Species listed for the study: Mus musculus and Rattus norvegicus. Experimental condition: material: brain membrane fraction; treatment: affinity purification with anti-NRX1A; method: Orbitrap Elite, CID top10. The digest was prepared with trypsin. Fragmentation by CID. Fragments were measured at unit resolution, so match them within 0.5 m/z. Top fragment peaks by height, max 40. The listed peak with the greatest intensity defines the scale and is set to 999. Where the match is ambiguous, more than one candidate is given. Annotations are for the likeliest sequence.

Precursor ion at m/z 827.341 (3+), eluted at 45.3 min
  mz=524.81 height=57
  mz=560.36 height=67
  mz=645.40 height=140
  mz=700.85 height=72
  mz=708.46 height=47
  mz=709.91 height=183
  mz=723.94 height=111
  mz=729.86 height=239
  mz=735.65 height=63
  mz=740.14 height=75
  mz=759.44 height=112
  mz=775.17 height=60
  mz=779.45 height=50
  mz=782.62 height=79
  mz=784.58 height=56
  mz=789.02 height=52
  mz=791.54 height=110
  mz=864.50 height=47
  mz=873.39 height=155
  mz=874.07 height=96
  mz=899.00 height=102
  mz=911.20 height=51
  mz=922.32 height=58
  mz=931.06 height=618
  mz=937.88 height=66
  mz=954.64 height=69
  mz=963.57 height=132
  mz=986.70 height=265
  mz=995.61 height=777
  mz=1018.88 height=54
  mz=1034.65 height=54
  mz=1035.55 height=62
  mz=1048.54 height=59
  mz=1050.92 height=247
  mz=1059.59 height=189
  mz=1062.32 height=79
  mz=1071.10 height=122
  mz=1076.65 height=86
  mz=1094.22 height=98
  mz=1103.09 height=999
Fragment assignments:
- y9, 1048.54
- y9^2, 524.81
- y10^2 +A, 560.36
- y12^2 +GL, 645.40
- y13^2 +E, 709.91
- y14^2 +V, 759.44
- y16^2 +NN, 873.39
- y17^2 +D, 931.06
- y18^2 +E, 995.61
- y19^2 +Q, 1059.59
- y20^2 +S, 1103.09
- b9, 1062.32
- y20-18^2, 1094.22
Interpretation: DC[Carbamidomethyl]SQEDNNVEGLAHLM[Oxidation]M[Oxidation]GDQGK
Confidence: 99%
Observed mass: 2479.001 Da